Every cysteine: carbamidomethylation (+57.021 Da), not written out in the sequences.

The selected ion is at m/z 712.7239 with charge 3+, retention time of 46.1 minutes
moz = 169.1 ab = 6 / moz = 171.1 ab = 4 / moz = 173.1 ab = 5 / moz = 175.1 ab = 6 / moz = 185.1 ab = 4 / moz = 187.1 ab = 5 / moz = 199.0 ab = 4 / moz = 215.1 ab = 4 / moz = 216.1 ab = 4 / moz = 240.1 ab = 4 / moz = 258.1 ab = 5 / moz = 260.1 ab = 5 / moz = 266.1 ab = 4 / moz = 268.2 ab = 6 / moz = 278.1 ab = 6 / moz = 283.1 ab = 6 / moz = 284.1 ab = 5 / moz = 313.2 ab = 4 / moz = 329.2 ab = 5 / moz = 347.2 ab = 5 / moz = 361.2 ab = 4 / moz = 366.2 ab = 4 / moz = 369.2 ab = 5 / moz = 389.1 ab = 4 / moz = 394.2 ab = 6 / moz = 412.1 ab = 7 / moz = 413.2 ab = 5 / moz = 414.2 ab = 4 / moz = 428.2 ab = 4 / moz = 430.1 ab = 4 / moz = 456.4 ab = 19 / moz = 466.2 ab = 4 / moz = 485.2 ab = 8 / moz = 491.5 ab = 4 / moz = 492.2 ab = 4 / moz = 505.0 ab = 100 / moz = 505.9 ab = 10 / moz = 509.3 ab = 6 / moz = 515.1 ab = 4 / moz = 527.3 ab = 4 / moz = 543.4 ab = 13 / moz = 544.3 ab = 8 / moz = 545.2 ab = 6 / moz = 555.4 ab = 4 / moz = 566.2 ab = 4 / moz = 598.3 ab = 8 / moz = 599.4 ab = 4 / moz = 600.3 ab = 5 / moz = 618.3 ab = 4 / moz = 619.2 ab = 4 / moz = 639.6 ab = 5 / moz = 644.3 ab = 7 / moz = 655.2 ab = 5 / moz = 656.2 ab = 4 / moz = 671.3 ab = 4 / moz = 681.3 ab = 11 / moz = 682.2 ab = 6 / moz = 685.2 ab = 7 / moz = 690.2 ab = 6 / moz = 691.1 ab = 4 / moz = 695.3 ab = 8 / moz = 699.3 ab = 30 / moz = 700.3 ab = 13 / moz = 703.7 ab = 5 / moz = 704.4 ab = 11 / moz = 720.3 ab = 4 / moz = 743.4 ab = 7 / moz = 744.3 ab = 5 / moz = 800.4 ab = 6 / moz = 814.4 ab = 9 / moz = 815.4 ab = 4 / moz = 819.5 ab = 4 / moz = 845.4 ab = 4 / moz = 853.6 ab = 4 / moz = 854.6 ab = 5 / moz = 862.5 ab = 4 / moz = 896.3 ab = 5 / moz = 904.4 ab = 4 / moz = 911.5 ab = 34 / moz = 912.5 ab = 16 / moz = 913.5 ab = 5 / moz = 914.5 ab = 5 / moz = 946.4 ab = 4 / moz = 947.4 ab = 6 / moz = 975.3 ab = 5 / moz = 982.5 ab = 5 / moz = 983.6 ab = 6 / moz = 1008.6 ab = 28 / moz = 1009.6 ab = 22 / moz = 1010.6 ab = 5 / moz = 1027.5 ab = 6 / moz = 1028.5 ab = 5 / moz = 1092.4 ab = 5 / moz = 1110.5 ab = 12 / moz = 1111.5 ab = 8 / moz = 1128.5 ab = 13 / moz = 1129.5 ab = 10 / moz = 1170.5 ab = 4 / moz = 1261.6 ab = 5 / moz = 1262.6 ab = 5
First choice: EGAATPSKGDLTPPAVTPVSLK
Confidence: confident
PTMs: none; Molecular formula: C94H158N24O32; Error: +1.2 ppm; Share of listed intensity explained: 46%; Bonds covered: 12 of 21; Protein: Nascent polypeptide-associated complex subunit alpha, muscle-specific form (NACA, E9PAV3); Taxon: Homo sapiens; Precursor neutral mass: 2135.150 Da
Fragment annotation:
y2 260.1
y3 347.2
y5 543.4
y6 644.3
y7 743.4
y8 814.4
y9 911.5
y9 2+ 456.4
y10 1008.6
y10 2+ 505.0
y11 2+ 555.4
b2 187.1
b3 258.1
b5 430.1
b11 1027.5
b12 1128.5
b3-H2O 240.1
b5-H2O 412.1
b12-H2O 1110.5
y8 M+1 815.4
y9 M+1 912.5
y10 M+1 1009.6
b11 M+1 1028.5
b12-H2O M+1 1111.5
b12 M+1 1129.5

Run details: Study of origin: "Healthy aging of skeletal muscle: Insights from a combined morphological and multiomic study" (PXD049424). Organism(s): Homo sapiens. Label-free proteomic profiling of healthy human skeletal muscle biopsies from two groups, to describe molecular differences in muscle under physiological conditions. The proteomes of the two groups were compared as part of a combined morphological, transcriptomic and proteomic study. Experimental condition: material: skeletal muscle biopsy; clinical group: healthy (no neuromuscular disorder); extract: whole tissue protein lysate, tryptic digest. The digest was prepared with trypsin. These are HCD spectra acquired on Orbitrap Fusion Lumos. Fragments were measured at unit resolution, so match them within 0.5 m/z.